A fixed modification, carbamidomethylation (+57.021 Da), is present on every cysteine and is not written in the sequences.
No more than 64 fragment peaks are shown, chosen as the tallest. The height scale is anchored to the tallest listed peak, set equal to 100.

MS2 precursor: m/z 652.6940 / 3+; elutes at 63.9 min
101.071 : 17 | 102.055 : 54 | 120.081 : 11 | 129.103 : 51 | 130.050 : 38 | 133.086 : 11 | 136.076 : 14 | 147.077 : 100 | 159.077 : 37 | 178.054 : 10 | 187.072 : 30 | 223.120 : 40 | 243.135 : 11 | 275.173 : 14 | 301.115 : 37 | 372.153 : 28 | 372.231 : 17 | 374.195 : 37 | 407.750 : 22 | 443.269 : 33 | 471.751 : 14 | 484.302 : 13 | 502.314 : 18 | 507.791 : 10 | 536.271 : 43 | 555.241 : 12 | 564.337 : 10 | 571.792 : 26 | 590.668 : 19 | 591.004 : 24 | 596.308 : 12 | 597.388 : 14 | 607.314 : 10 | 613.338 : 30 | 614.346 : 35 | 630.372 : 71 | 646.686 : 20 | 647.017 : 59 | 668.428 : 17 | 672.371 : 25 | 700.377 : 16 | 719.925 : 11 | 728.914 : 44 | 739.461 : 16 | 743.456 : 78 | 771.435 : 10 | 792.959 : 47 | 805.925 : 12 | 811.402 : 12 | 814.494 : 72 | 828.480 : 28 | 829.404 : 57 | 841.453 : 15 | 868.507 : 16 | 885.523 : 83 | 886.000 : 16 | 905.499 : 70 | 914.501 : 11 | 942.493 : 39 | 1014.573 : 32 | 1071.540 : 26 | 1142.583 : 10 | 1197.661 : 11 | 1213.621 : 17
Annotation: y1+ (147.077); y2+ (275.173); y4+ (502.314); y5+ (630.372); y6+ (743.456); y6++ (372.231); y7+ (814.494); y7++ (407.750); y8+ (885.523); y8++ (443.269); y9+ (1014.573); y9++ (507.791); y10++ (564.337); y12++ (672.371); y13++ (728.914); y14++ (792.959); y15++ (828.480); y16+++ (590.668); y17+++ (614.346); b2+ (187.072); b3+ (301.115); b4+ (372.153); b6+ (613.338); b8+ (829.404); b9+ (942.493); b9++ (471.751); b10+ (1071.540); b10++ (536.271); b11+ (1142.583); b11++ (571.792); b12+ (1213.621); b12++ (607.314); b15++ (805.925); b16++ (841.453); b17++ (905.499); y1-NH3+ (130.050); y4-H2O+ (484.302); y8-NH3+ (868.507); b6-NH3+ (596.308); b8-H2O+ (811.402); a2+ (159.077); a9+ (914.501); precursor-H2O+++ (646.686); precursor-NH3+++ (647.017); int(EL) (243.135); imm Q (101.071); imm E (102.055); y16+++ 13C (591.004)
Best hit: DANAKLSELEAALQRAKQ, confident
Calculated monoisotopic mass: 1955.0436 Da
Cleavages seen: 16 of 17
Protein match: Keratin, type II cytoskeletal 8 (KRT8, P05787)
Observed mass: 1955.060 Da
Residues whose order the peaks leave open: S7-E8

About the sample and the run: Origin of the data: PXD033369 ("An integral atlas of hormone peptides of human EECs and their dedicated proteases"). Material from Homo sapiens was analysed. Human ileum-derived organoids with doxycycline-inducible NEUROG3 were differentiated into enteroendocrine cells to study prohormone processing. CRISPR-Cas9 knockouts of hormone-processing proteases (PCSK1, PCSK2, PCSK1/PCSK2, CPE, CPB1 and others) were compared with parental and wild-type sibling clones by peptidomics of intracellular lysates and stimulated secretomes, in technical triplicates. Recorded for this sample: genotype: wild type. The peptides were analyzed without enzymatic digestion. Instrument: Orbitrap Exploris 480.